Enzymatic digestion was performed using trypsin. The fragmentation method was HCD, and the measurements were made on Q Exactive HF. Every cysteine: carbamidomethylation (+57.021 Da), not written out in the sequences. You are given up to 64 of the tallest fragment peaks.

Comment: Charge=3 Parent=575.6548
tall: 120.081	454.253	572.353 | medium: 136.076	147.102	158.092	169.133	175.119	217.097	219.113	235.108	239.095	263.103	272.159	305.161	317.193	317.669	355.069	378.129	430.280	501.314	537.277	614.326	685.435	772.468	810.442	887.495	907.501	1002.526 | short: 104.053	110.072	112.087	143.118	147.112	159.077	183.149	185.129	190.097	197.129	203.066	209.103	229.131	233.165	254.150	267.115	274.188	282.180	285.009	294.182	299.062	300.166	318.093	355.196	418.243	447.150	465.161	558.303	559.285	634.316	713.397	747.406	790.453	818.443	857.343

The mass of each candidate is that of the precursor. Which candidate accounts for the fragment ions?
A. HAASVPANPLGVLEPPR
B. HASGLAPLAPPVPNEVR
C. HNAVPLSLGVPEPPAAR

B, sequence HASGLAPLAPPVPNEVR.

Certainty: almost certain, 99%
Peak annotations: y1 at 175.119, y2 at 274.188, y5 at 614.326, y6 at 713.397, y7 at 810.442, y8 at 907.501, y8²⁺ at 454.253, b2 at 209.103, b6 at 537.277, b7²⁺ at 317.669, b8 at 747.406, b9 at 818.443, y1-NH3 at 158.092, a9 at 790.453, int(LAP) at 282.180, int(PPV) at 294.182, int(PPVPNE) at 634.316, immonium H at 110.072, immonium R-NH3 at 112.087